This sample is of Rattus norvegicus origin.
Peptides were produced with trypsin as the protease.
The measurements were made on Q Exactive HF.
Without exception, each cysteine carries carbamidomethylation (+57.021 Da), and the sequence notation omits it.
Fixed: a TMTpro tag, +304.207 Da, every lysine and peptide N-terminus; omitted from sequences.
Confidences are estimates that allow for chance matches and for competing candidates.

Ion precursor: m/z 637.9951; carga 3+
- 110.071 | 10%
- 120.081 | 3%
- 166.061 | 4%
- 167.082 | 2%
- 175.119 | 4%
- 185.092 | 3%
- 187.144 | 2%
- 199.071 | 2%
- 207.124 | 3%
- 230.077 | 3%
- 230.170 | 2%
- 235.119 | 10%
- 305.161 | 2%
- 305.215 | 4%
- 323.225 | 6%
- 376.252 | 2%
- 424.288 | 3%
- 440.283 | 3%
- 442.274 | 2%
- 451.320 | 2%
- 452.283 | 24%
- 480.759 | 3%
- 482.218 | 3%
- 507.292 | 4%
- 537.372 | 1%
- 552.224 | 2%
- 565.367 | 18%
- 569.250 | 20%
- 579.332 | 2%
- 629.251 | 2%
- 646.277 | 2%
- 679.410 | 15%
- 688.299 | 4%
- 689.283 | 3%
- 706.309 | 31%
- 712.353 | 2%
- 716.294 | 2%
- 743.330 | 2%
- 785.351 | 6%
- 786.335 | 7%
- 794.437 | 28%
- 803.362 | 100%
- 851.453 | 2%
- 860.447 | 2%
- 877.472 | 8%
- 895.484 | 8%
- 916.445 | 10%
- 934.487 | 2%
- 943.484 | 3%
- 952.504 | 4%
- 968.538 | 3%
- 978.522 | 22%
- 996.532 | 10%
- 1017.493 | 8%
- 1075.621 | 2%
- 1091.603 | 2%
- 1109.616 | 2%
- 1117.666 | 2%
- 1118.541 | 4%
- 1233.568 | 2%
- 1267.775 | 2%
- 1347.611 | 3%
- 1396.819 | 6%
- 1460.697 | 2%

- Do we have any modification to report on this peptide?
  No, nothing to report.

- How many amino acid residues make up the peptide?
  13 amino acid residues.

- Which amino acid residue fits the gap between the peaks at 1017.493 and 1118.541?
  Spacing 101.048 -> threonine (T), residue mass 101.048.

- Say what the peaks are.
  110.071 (imm. H), 120.081 (imm. F), 175.119 (y1), 207.124 (int. PH-28), 230.077 (int. ND), 235.119 (int. PH), 305.161 (y2-17), 305.215 (intact tag), 424.288 (a1), 452.283 (b1), 482.218 (y3), 537.372 (a2), 552.224 (y4-17), 565.367 (b2), 569.250 (y4), 629.251 (int. PHSCF), 679.410 (b3), 688.299 (y5-18), 689.283 (y5-17), 706.309 (y5), 785.351 (y6-18), 786.335 (y6-17), 794.437 (b4), 803.362 (y6), 877.472 (b5-18), 895.484 (b5), 916.445 (y7), 968.538 (a6), 978.522 (b6-18), 996.532 (b6), 1017.493 (y8), 1091.603 (b7-18), 1109.616 (b7), 1118.541 (y9), 1233.568 (y10), 1347.611 (y11), 1460.697 (y12)

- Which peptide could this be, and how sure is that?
  FLNDTTLPHSCFR (confidence 99%)

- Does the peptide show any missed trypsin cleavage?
  None.

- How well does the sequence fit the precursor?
  That is an error of +0.1 ppm, since the calculated m/z is 637.9951.

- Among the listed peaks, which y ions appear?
  y1, y3, y4, y5, y6, y7, y8, y9, y10, y11 and y12.

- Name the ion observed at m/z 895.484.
  The peak at m/z 895.484 comes from b5, that is, the first 5 residues (FLNDT), charge 1+.